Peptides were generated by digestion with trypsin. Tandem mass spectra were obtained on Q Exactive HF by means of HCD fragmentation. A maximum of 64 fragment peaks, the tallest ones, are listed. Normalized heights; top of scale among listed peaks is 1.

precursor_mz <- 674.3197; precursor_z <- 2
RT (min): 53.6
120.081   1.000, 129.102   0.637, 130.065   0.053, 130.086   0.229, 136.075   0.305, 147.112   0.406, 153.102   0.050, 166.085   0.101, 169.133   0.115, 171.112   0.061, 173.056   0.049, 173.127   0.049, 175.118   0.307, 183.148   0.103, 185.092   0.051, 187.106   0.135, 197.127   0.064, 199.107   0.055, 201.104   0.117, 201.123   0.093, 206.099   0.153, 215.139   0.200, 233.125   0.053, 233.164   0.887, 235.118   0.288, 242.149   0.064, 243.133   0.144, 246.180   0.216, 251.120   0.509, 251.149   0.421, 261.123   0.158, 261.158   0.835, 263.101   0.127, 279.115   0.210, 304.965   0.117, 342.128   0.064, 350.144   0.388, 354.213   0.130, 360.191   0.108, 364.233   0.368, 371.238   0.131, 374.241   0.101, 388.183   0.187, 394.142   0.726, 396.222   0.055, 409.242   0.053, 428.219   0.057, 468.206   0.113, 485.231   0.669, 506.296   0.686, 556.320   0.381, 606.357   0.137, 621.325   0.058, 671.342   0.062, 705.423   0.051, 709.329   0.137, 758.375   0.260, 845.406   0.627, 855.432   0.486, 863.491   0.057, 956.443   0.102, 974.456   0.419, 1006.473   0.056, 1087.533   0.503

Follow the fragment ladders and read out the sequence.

Neutral precursor mass: 1346.625 Da, from m/z 674.3197 at charge 2+.

The y series goes from the C-terminus, and its starting value is water plus a proton (19.018):
y1 147.112: +128.094 = K
y2 246.180: +99.068 = V
y3 409.242: +163.062 = Y
y4 506.296: +97.054 = P
y5 621.325: +115.029 = D
y6 758.375: +137.050 = H
y7 855.432: +97.057 = P
From the final y ion to the full peptide (MH+): 492.20 = a gap of unknown composition

b series, read from the N-terminus, starting from a proton (1.007):
b2 279.115: +278.108 = possibly D + Y, or F + M
b3 394.142: +115.027 = D

From b 394.142, y 855.432 and the neutral mass: 99.07 = V

That gives (278.108 Da)DVPHDPYVK; these steps do not settle the rest.

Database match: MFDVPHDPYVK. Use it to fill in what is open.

278.108 Da is MF, whose residues add up to 278.109.
Calculated mass 1346.633 Da; observed 1346.625 Da.

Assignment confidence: 0.99
Fragment assignments: {"y1": 147.112, "y2": 246.180, "y3": 409.242, "y4": 506.296, "y5": 621.325, "y6": 758.375, "y7": 855.432, "y7^2+": 428.219, "b2": 279.115, "b3": 394.142, "y1-18": 129.102, "y1-17": 130.086, "a2": 251.120, "int. PHD": 350.144, "int. PYV": 360.191, "int. PHDPYV": 709.329, "Imm-F": 120.081, "Imm-Y": 136.075}